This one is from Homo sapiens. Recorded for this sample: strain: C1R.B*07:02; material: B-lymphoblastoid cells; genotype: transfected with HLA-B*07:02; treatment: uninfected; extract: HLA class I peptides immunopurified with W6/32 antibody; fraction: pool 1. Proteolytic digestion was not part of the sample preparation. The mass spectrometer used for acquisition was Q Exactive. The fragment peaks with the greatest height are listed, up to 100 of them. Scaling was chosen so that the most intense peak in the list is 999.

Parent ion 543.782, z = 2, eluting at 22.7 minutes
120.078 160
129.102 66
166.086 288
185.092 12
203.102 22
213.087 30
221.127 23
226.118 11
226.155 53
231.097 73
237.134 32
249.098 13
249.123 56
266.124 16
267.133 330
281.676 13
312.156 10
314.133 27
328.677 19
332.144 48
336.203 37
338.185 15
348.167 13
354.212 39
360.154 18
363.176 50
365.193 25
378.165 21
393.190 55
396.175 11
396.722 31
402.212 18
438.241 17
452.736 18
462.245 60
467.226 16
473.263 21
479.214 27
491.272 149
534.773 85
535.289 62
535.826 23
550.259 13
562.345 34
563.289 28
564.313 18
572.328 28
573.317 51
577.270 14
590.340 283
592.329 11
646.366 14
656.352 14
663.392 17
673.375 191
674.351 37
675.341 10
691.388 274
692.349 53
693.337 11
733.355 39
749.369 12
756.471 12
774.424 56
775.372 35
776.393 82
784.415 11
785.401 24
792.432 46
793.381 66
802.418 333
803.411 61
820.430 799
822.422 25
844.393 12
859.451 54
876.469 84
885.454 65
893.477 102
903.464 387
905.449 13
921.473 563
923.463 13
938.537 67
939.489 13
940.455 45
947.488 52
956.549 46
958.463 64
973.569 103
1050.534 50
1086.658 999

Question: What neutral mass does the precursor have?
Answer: The expression (m/z − 1.00728) × 2 evaluates to 1085.549 Da.

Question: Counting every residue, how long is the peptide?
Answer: 9 residues.

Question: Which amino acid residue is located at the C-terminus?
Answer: Phenylalanine, i.e. F.

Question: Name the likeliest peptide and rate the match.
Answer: KPQHVTETF [0.99]

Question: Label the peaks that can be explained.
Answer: 166.086 y1; 267.133 y2; 396.175 y3; 733.355 y6; 958.463 y8; 226.155 b2; 354.212 b3; 491.272 b4; 590.340 b5; 691.388 b6; 820.430 b7; 921.473 b8; 249.123 y2-18; 378.165 y3-18; 479.214 y4-18; 940.455 y8-18; 336.203 b3-18; 473.263 b4-18; 237.134 b4-18^2; 572.328 b5-18; 573.317 b5-17; 673.375 b6-18; 802.418 b7-18; 903.464 b8-18; 562.345 a5; 663.392 a6; 792.432 a7; 893.477 a8; 534.773 precursor-18^2; 203.102 int(TE-28); 213.087 int(TE-18); 226.118 int(PQ); 231.097 int(TE); 266.124 int(QH); 314.133 int(TET-18); 332.144 int(TET); 338.185 int(HVT); 363.176 int(PQH); 365.193 int(QHV); 462.245 int(PQHV); 467.226 int(HVTE); 563.289 int(PQHVT)

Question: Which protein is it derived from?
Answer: TNF receptor-associated factor 4 (TRAF4, Q9BUZ4), residues 400 to 408.

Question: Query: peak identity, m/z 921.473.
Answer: It is b8 at m/z 921.473: the first 8 residues (KPQHVTET), charge 1+.

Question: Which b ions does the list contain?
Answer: b2, b3, b4, b5, b6, b7 and b8.

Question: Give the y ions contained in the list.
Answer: y1, y2, y3, y6 and y8.